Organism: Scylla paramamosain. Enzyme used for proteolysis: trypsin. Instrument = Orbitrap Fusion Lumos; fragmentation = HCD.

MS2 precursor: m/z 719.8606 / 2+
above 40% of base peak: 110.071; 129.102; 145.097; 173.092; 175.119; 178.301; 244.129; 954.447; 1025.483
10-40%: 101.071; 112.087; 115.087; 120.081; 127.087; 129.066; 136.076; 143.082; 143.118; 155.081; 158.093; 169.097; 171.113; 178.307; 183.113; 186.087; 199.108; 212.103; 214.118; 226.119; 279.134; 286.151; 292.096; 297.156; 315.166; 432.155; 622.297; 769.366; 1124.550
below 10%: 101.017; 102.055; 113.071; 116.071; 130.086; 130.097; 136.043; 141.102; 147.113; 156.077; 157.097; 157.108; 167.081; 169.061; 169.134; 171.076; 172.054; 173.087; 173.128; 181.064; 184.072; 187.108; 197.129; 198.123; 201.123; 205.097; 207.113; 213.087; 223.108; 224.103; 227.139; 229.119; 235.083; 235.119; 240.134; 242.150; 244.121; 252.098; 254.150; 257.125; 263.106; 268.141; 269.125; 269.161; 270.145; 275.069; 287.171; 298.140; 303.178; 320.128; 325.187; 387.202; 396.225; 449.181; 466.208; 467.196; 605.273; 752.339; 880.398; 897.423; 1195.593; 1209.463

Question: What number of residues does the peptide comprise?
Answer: It has 14 residues.

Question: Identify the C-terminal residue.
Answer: Residue: arginine (R).

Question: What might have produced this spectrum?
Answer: TAAAVAGQFGVM[+31.9898]QR
Conf.: 90%

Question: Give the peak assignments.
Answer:
y1: 175.119
y2: 303.178
y3: 466.208
y5: 622.297
y6: 769.366
y7: 897.423
y8: 954.447
y9: 1025.483
y10: 1124.550
y11: 1195.593
b2: 173.092
b3: 244.129
b4: 315.166
y1-H2O: 157.108
y1-NH3: 158.093
y2-NH3: 286.151
y3-NH3: 449.181
y5-NH3: 605.273
y6-NH3: 752.339
y7-NH3: 880.398
b2-H2O: 155.081
b3-H2O: 226.119
b4-H2O: 297.156
b5-H2O: 396.225
a2: 145.097
a4: 287.171
internal AA-CO: 115.087
internal AG: 129.066
internal GV-CO: 129.102
internal AA: 143.082
internal AV-CO: 143.118
internal GV: 157.097
internal AV: 171.113
internal GQ: 186.087
internal FG: 205.097
internal AAA: 214.118
internal AAV: 242.150
internal AGQ: 257.125
internal VM[+31.9898]: 263.106
internal M[+31.9898]Q: 292.096
internal GVM[+31.9898]: 320.128
internal FGVM[+31.9898]: 467.196
Q immonium: 101.071
R-NH3 immonium: 112.087
F immonium: 120.081